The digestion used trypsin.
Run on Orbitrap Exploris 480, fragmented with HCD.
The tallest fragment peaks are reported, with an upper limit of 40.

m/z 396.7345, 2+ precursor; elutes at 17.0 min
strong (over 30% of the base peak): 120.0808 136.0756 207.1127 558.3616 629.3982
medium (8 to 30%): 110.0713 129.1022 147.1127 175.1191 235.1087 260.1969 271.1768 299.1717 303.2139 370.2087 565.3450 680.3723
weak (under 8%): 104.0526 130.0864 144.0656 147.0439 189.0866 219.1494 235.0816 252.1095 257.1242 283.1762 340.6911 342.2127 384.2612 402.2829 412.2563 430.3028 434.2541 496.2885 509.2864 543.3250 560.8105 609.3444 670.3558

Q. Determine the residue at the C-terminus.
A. The residue is lysine (K).

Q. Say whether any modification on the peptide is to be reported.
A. No, none to report.

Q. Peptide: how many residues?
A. 8 amino acid residues.

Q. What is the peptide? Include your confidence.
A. YAGAGIIK
Confidence: 99%

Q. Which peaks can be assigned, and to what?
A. immonium Y 136.0756, y6 558.3616, y7 629.3982, a2 207.1127, y2 260.1969, y1-H2O 129.1022, int. GAGI 299.1717, b2 235.1087, y1 147.1127, y4 430.3028, y1-NH3 130.0864, int. AGAG 257.1242

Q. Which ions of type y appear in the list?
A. y1, y2, y4, y6 and y7.

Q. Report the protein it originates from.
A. ROK family protein (Amuc_1094, B2UR35), residues 201 to 208.

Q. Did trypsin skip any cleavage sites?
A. No, none.